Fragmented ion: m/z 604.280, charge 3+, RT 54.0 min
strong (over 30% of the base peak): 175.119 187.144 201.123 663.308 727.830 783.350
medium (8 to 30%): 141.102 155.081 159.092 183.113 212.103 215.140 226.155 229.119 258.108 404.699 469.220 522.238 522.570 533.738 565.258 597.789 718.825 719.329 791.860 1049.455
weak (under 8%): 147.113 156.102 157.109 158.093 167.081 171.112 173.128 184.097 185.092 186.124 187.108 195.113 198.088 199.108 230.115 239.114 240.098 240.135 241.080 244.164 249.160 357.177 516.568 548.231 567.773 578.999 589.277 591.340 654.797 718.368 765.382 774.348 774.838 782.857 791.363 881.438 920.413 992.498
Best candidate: DLQEMKEESRQMMR, probability 99%
Modified residues: none; Elemental formula: C71H123N23O26S3; Calculated monoisotopic mass: 1809.8172 Da; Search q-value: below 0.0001
Fragment ions: y1 (175.119); y4 (565.258); y6++ (404.699); y7++ (469.220); y8++ (533.738); y9++ (597.789); y10++ (663.308); y11++ (727.830); y12++ (791.860); b2 (229.119); b3 (357.177); y1-H2O (157.109); y1-NH3 (158.093); y4-NH3 (548.231); y6-NH3 (791.363); y7-NH3 (920.413); y8-NH3 (1049.455); y9-NH3++ (589.277); y10-NH3++ (654.797); y11-H2O++ (718.825); y12-H2O++ (782.857); y12-NH3++ (783.350); a2 (201.123); int(QE-CO) (230.115); int(QE-H2O) (240.098); int(QE) (258.108); y11-H2O++ isotope (719.329)

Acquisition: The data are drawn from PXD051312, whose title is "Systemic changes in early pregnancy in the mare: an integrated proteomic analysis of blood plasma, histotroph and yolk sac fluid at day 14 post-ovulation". Sample origin: Equus caballus. The sample was digested using trypsin. Acquired with HCD fragmentation.